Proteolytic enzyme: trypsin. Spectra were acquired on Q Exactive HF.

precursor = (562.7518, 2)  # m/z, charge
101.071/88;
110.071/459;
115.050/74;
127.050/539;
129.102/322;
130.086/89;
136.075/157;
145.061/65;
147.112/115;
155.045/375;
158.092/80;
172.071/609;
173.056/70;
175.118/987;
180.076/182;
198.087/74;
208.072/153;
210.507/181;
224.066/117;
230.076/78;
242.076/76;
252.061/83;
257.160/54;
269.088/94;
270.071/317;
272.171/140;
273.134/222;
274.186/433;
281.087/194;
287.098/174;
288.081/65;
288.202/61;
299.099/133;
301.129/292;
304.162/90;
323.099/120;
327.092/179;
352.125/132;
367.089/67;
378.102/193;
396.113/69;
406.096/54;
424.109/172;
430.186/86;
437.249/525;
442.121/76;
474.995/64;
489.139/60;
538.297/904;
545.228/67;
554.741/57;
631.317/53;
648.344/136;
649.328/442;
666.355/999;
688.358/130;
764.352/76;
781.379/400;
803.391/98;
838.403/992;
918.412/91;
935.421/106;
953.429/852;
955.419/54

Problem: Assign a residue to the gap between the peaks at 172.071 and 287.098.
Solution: The interval measures 115.027 and matches aspartate (D), residue mass 115.027.

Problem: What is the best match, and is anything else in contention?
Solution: GNDGDQTYVR
Confidence: high, 99%

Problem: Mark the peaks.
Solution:
101.071,imm Q
136.075,imm Y
145.061,int. DG-CO
155.045,b2-NH3
158.092,y1-NH3
172.071,b2
173.056,int. DG
175.118,y1
230.076,int. ND
257.160,y2-NH3
269.088,b3-H2O
270.071,b3-NH3
274.186,y2
287.098,b3
288.081,int. DGD
327.092,b4-NH3
437.249,y3
442.121,b5-NH3
538.297,y4
648.344,y5-H2O
649.328,y5-NH3
666.355,y5
764.352,y6-NH3
781.379,y6
838.403,y7
935.421,y8-H2O
953.429,y8